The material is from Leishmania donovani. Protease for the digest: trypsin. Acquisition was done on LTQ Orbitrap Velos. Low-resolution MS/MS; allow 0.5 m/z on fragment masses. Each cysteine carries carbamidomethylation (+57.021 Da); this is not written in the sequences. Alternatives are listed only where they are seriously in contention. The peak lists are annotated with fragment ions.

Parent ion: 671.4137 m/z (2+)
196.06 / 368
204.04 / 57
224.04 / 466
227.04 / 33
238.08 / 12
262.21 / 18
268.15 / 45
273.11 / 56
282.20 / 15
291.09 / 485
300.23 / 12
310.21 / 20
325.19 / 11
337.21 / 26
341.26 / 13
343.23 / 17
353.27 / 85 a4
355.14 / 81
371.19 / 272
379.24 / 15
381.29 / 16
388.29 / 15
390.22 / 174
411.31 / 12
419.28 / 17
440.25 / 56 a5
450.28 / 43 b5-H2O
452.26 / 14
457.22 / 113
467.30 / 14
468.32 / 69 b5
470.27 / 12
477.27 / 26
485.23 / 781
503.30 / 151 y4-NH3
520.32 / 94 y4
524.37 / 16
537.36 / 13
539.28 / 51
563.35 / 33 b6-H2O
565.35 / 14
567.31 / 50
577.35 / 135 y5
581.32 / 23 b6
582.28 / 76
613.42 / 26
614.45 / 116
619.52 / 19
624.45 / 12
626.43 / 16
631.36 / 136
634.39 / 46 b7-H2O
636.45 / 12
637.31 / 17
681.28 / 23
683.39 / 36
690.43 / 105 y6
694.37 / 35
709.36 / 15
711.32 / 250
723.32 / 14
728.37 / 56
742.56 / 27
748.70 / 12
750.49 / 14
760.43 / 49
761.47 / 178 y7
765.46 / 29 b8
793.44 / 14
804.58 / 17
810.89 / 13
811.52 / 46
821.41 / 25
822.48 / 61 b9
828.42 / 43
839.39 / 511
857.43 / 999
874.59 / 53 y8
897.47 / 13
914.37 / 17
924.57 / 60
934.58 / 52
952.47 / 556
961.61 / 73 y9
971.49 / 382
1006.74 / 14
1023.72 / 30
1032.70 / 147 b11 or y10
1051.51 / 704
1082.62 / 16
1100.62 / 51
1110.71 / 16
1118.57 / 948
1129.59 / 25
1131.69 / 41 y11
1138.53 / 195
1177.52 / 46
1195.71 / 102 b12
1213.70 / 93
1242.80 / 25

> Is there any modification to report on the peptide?
The answer is no.

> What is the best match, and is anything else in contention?
IPVASIAIGPIYK
Probability correct: 99%
Other possibilities: -

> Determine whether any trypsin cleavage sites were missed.
No missed sites.

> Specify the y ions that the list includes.
y4, y5, y6, y7, y8, y9 and y11.